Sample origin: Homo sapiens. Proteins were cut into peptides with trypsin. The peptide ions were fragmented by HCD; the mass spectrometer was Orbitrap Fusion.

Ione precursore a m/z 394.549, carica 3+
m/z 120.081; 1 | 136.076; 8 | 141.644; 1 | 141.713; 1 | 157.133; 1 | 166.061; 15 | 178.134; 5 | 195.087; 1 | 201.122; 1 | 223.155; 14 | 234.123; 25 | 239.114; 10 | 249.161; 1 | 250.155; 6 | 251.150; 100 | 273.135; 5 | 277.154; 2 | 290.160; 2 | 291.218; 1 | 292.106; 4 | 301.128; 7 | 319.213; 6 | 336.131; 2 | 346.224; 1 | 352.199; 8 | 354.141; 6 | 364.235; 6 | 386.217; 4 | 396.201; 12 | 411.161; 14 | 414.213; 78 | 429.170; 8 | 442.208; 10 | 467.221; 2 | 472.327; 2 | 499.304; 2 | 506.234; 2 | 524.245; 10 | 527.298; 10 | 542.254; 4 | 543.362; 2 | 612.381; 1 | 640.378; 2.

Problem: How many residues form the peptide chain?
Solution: The peptide is 10 residues long.

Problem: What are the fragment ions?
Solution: {"429.170": "y4", "542.254": "y5 +L", "251.150": "b2 +LH", "414.213": "b3 +Y", "527.298": "b4 +L", "640.378": "b5 +L", "411.161": "y4-H2O", "524.245": "y5-H2O", "396.201": "b3-H2O", "223.155": "a2", "386.217": "a3", "499.304": "a4", "612.381": "a5", "239.114": "internal HT", "249.161": "internal YL-CO", "273.135": "internal HY-CO", "277.154": "internal YL", "301.128": "internal HY", "336.131": "internal HTD-H2O", "352.199": "internal LHT", "354.141": "internal HTD", "364.235": "internal LLH", "467.221": "internal LHTD", "136.076": "immonium Y"}

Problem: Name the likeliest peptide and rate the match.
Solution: LHYLLLHTDG (99%)

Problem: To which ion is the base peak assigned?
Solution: m/z 251.150 is b2: the first 2 residues (LH), charge 1+.

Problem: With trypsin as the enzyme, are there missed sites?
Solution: Missed sites: 0.